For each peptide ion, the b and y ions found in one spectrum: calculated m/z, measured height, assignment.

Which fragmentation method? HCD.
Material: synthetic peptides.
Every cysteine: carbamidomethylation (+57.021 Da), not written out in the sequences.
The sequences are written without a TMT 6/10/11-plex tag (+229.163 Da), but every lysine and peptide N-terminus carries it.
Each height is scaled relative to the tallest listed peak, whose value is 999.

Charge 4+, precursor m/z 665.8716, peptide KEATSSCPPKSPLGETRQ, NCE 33
404.225	666	y3
592.009	333	b10^3+
611.829	666	b7^2+
621.020	666	b11^3+
719.914	666	y11^2+
753.087	999	b15^3+
800.426	333	y7

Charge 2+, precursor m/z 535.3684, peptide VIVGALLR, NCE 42
175.119	999	y1
288.203	100	y2
329.239	569	b1
401.287	50	y3
442.323	370	b2
472.324	40	y4
529.346	190	y5
541.391	200	b3
598.413	529	b4
628.414	220	y6
669.450	949	b5
741.498	440	y7
782.534	410	b6

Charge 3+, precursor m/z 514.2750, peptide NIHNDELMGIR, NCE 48
175.119	200	y1
288.203	20	y2
297.682	80	b3^2+
344.213	999	b1
345.224	190	y3
354.703	60	b4^2+
412.217	110	b5^2+
457.297	420	b2
476.265	90	y4
476.738	20	b6^2+
589.349	60	y5
594.356	30	b3
718.392	40	y6
833.419	20	y7
947.461	10	y8

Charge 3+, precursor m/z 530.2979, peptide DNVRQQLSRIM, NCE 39
150.058	320	y1
263.142	110	y2
345.197	919	b1
357.708	330	b4^2+
419.243	170	y3
421.738	170	b5^2+
459.240	999	b2
485.767	450	b6^2+
506.276	370	y4
516.293	50	y8^2+
542.309	250	b7^2+
558.308	400	b3
565.827	50	y9^2+
585.825	370	b8^2+
619.360	310	y5
622.848	519	y10^2+
714.410	60	b4
747.418	240	y6
875.477	270	y7

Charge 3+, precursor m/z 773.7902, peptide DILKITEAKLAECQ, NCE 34
147.076	130	y1
307.107	220	y2
345.197	999	b1
436.150	30	y3
458.281	150	b2
464.815	360	b4^2+
521.357	270	b5^2+
571.365	120	b3
571.881	160	b6^2+
620.271	50	y5
636.402	270	b7^2+
671.921	140	b8^2+
850.550	110	b9^2+
875.003	60	y11^2+
907.092	130	b10^2+
931.545	80	y12^2+
942.610	130	b11^2+
977.529	70	y6
988.087	90	y13^2+
1007.132	150	b12^2+
1048.566	120	y7
1177.608	70	y8
1278.656	120	y9
1391.740	90	y10

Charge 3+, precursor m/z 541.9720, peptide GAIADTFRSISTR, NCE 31
120.081	70	Imm-F
175.119	140	y1
287.192	10	b1
358.229	40	b2
363.199	30	y3
433.746	10	y7^2+
471.313	70	b3
476.283	30	y4
484.270	999	y8^2+
531.301	50	b8^2+
563.315	110	y5
574.817	10	b9^2+
631.359	50	b10^2+
633.844	20	y11^2+
657.377	579	b5
674.875	60	b11^2+
719.416	10	y6
725.399	110	b12^2+
758.425	60	b6
905.493	10	b7

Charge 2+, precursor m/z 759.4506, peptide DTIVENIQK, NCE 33
345.197	719	b1
376.276	839	y1
446.245	749	b2
504.334	759	y2
559.329	999	b3
617.418	310	y3
658.397	779	b4
731.461	639	y4
787.440	679	b5
860.504	679	y5
901.483	659	b6
959.572	689	y6
1014.567	410	b7
1072.656	220	y7
1142.625	270	b8
1173.704	330	y8

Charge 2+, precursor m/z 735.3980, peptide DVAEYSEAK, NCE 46
345.197	999	b1
376.276	190	y1
444.266	370	b2
447.313	200	y2
515.303	360	b3
576.355	70	y3
644.345	450	b4
663.387	110	y4
807.409	120	b5
826.451	70	y5
894.441	80	b6
955.493	30	y6
1023.483	50	b7
1026.531	30	y7
1094.520	20	b8
1125.599	20	y8

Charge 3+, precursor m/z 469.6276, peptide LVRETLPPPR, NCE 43
175.119	529	y1
185.116	20	y3^2+
233.642	130	y4^2+
272.172	220	y2
299.716	190	b3^2+
343.254	340	b1
364.237	100	b4^2+
369.224	480	y3
414.761	599	b5^2+
442.323	260	b2
466.277	999	y4
471.303	999	b6^2+
483.280	10	y8^2+
519.829	130	b7^2+
532.814	30	y9^2+
568.355	30	b8^2+
579.361	110	y5
598.424	10	b3
680.409	120	y6
809.452	80	y7
828.514	40	b5
941.598	20	b6

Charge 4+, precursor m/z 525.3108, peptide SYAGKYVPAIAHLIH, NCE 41
156.077	270	y1
260.156	60	y4^2+
269.161	100	y2
295.674	30	y5^2+
317.202	40	b1
382.245	50	y3
436.261	40	y8^2+
480.266	110	b2
483.295	999	b5^2+
519.304	40	y4
564.826	509	b6^2+
590.341	40	y5
608.324	20	b4
614.361	260	b7^2+
662.887	10	b8^2+
698.405	100	b9^2+
703.425	10	y6
754.948	20	b10^2+
774.462	10	y7
790.466	20	b11^2+
871.515	20	y8

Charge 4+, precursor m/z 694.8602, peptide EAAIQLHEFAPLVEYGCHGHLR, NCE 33
175.119	240	y1
288.203	80	y2
310.175	120	y5^2+
359.213	20	b1
390.190	60	y6^2+
418.701	90	y7^2+
425.262	70	y3
482.283	260	y4
496.790	270	b7^2+
500.233	330	y8^2+
501.287	200	b3
561.311	539	b8^2+
564.754	80	y9^2+
614.288	50	y10^2+
614.371	170	b4
619.342	200	y5
634.845	370	b9^2+
641.309	80	y16^3+
670.364	999	b10^2+
718.890	110	b11^2+
719.356	390	y12^2+
742.430	400	b5
754.875	130	y13^2+
775.432	320	b12^2+
779.373	100	y6
824.967	120	b13^2+
828.409	90	y14^2+
830.413	40	b20^3+
836.394	270	y7
855.514	320	b6
889.488	160	b14^2+
892.930	70	y15^2+
961.460	80	y16^2+
992.573	50	b7
999.458	170	y8
1128.500	170	y9
1227.569	50	y10
1437.706	60	y12